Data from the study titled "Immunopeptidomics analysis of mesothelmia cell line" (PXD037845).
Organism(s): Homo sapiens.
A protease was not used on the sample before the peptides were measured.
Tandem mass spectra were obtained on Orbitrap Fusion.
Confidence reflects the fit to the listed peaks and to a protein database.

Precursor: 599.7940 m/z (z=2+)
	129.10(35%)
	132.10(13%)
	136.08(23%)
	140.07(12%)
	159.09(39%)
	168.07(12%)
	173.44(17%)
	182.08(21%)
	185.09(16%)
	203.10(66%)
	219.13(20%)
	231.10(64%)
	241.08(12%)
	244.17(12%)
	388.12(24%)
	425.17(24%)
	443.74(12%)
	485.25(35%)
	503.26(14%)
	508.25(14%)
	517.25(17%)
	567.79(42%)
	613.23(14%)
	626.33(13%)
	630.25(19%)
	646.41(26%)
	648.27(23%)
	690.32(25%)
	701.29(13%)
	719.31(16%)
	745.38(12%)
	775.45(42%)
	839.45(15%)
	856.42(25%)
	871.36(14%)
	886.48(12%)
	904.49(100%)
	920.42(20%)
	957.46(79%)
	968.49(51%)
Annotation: y6 at 839.45; y7 +E at 968.49; b2 +TE at 231.10; b7 at 920.42; b8^2 +L at 517.25; y5-CH4SO at 646.41; y6-CH4SO at 775.45; y7-CH4SO at 904.49; b7-CH4SO at 856.42; b8-H2O^2 at 508.25; a2 at 203.10; precursor-CH4SO^2 at 567.79
Putative peptide: TEEEM(ox)RKLF
Chance of being right: 99%
Lower-ranked matches: n/a
Error: +2.9 ppm
Matched intensity: 45%
Bonds covered: 4 of 8
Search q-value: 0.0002
From protein: Non-POU domain-containing octamer-binding protein (NONO, Q15233)
Protein's organism: Homo sapiens
Order not fixed by the main ion series: T1-E2, E4-K7